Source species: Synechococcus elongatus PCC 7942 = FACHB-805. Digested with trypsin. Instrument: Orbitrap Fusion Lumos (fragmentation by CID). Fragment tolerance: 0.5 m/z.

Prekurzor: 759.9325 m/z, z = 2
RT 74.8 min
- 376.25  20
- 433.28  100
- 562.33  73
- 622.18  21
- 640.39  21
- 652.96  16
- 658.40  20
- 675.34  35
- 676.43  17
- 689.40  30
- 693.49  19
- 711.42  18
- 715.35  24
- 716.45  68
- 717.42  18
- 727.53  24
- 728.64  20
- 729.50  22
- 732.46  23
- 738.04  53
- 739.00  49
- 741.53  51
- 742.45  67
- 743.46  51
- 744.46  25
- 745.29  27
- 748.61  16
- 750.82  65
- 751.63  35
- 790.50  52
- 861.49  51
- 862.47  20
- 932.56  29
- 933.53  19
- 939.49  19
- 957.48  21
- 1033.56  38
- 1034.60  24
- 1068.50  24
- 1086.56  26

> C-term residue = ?
Lysine (K)

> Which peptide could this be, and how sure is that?
TLASLTAADLEGK[TMT6plex]
Certainty: secure
Not ruled out: none found

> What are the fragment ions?
376.25 y1; 433.28 y2; 562.33 y3; 640.39 b7-18; 652.96 y11^2+; 658.40 b7; 675.34 y4; 676.43 y4 isotope; 711.42 b8-18; 729.50 b8; 750.82 precursor-18^2+; 790.50 y5; 861.49 y6; 862.47 y6 isotope; 932.56 y7; 933.53 y7 isotope; 939.49 b10-18; 957.48 b10; 1033.56 y8; 1034.60 y8 isotope; 1068.50 b11-18; 1086.56 b11